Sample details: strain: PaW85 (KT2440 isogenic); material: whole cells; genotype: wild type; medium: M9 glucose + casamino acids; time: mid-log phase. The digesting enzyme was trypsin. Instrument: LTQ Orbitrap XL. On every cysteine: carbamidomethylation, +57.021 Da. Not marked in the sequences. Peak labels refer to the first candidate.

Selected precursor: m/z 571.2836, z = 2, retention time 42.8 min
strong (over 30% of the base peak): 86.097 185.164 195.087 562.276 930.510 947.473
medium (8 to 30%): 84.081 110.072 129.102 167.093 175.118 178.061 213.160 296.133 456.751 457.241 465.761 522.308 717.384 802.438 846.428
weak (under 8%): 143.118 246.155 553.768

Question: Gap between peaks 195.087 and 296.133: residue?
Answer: Delta = 101.046; match: threonine (T) (residue mass 101.048).

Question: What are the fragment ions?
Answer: L/I immonium (86.10) | H immonium (110.07) | a2 (167.09) | y1 (175.12) | b2 (195.09) | y2 (246.16) | b3 (296.13) | y4-NH3 (457.24) | precursor-H2O++ (562.28) | y7 (717.38) | y8 (846.43) | y9 (947.47)

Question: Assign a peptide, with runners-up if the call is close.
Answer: GHTEGSVDLAR, probability 99%